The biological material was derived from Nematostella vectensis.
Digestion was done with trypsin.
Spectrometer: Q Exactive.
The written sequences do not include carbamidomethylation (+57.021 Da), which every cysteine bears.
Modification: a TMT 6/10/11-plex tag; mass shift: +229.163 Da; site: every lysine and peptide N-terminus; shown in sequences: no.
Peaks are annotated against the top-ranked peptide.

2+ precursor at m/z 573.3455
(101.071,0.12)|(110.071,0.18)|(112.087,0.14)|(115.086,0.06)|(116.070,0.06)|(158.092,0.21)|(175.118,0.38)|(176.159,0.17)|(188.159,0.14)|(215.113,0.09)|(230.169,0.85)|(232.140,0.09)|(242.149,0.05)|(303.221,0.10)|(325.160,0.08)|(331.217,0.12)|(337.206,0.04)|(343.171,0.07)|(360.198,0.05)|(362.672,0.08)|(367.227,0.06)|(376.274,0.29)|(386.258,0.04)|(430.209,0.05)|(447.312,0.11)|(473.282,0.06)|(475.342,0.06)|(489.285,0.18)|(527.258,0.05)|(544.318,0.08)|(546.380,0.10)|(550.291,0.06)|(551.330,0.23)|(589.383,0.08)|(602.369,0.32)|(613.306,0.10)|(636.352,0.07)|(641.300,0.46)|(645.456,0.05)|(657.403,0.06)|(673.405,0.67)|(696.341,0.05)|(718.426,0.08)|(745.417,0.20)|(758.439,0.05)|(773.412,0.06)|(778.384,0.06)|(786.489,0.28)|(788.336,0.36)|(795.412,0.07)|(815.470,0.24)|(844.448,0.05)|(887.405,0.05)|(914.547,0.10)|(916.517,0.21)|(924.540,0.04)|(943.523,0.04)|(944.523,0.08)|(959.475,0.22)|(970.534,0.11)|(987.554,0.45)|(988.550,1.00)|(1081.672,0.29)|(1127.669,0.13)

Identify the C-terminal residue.
The residue is arginine (R).

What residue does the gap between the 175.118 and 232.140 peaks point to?
Between the peaks lies a gap of 57.022, matching glycine (G), for which the residue mass is 57.021.

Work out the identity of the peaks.
whole tag (230.169), b5 (673.405), y1 (175.118), b4 (602.369), b6 (786.489), y8 (815.470), y1-NH3 (158.092), b3 (489.285), imm R-NH3 (112.087), imm Q (101.071), b1 (331.217), a1 (303.221), b7 (914.547), y2-NH3 (215.113), y2 (232.140), y5 (544.318), y3-NH3 (343.171), y4 (473.282), y6 (657.403), y3 (360.198)

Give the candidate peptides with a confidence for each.
TGTLALQGR [99%]

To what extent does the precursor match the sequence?
Theory gives m/z 573.3456; the error is then -0.2 ppm.

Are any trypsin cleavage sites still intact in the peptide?
Missed sites: 0.

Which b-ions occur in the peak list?
b1, b3, b4, b5, b6 and b7.